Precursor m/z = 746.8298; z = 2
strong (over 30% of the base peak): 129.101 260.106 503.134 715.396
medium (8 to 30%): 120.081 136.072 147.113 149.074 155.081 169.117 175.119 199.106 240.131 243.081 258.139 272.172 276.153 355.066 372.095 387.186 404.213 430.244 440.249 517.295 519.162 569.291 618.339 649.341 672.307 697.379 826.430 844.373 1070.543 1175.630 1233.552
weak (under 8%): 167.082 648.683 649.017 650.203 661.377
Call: MQY(ph)FQPTIQEK
Conf.: 99%
PTMs: phosphorylation on Y3 | Formula: C64H98N15O22PS | Calculated monoisotopic mass: 1491.6469 Da | From protein: 5'-3' exoribonuclease 1 (XRN1, Q8IZH2) | Protein positions: 1246-1256 | Organism: Homo sapiens | Neutral mass: 1491.645 Da | Order not fixed by the main ion series: M1-Q2
Peak labels:
715.396  y6
503.134  b3
129.101  y1-H2O
260.106  b2
826.430  y7-NH3
387.186  y3-NH3
243.081  b2-NH3
199.106  int. PT
1233.552  y9
404.213  y3
120.081  imm. F
569.291  int. PTIQE
517.295  y4
519.162  int. QY(ph)F
147.113  y1
440.249  int. QPTI
618.339  y5
697.379  y6-H2O
672.307  y10-H2O++
372.095  int. QY(ph)
276.153  y2
650.203  b4

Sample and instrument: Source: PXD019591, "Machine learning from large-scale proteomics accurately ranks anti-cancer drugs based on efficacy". Taxonomy: Homo sapiens. Sample conditions: material: cancer cell line. Proteolysis was carried out with trypsin. Spectra from Q Exactive Plus.